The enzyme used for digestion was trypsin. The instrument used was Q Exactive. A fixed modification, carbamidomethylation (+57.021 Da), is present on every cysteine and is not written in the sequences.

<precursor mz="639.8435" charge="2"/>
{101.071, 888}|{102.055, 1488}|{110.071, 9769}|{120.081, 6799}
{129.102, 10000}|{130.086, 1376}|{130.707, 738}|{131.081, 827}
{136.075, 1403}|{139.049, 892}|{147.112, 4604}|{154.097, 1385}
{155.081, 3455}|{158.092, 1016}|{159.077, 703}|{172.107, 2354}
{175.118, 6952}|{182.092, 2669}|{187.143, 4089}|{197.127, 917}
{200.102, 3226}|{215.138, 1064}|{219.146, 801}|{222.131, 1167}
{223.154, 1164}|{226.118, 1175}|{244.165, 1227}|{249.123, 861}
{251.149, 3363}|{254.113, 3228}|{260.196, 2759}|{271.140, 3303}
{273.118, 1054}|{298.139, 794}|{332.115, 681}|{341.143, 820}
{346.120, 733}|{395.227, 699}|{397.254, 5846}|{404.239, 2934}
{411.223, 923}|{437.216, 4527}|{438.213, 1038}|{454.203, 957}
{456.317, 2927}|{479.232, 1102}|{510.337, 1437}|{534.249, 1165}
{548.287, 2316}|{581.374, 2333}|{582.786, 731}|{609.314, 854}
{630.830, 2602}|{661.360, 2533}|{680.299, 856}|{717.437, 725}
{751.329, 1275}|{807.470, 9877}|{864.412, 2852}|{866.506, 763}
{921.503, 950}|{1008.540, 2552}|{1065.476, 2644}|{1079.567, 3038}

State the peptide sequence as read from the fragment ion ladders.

The precursor sits at m/z 639.8435 with charge 2+, so the neutral mass is 1277.672 Da.

y series, read from the C-terminus, beginning at water plus a proton (19.018):
y1 147.112: +128.094 = K
y2 260.196: +113.084 = L/I
y3 397.254: +137.058 = H
y4 510.337: +113.083 = L/I
y5 581.374: +71.037 = A
y7 807.470: +226.096 = a gap that may be E + P (this step gives no order)
y8 921.503: +114.033 = N
y9 1008.540: +87.037 = S
The gap from the last y ion to the whole peptide (MH+) is 270.14, which corresponds to a gap that may be N + R (this step gives no order)

b series, N-terminal end first, starting from the mass of a proton (1.007):
b2 200.102: +199.095 = a gap that may be A + Q (this step gives no order)
b3 271.140: +71.038 = A

Reading, N- to C-terminus: [199.095]ASN[226.096]ALHLK (unresolved stretches are given as masses). Each L may be isoleucine.

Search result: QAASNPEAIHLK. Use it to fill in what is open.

199.095 = QA (calculated 199.096)
226.096 = PE (calculated 226.095)
Its calculated mass is 1277.673 Da, and the precursor gives 1277.672.

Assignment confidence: 99%
Peaks accounted for: 101.07 = a1 | 102.06 = E immonium | 110.07 = H immonium | 129.10 = y1-H2O | 130.09 = y1-NH3 | 131.08 = internal AS-CO | 147.11 = y1 | 159.08 = internal AS | 172.11 = a2 | 182.09 = b2-H2O | 200.10 = b2 | 223.15 = internal IH-CO | 251.15 = internal IH | 254.11 = b3-NH3 | 260.20 = y2 | 271.14 = b3 | 273.12 = internal ASN | 298.14 = internal PEA | 341.14 = b4-NH3 | 397.25 = y3 | 404.24 = y7(2+) | 411.22 = internal PEAI | 454.20 = b5-H2O | 510.34 = y4 | 581.37 = y5 | 630.83 = precursor-H2O(2+) | 661.36 = internal PEAIHL | 680.30 = b7-H2O | 751.33 = b8-H2O | 807.47 = y7 | 864.41 = b9-H2O | 921.50 = y8 | 1008.54 = y9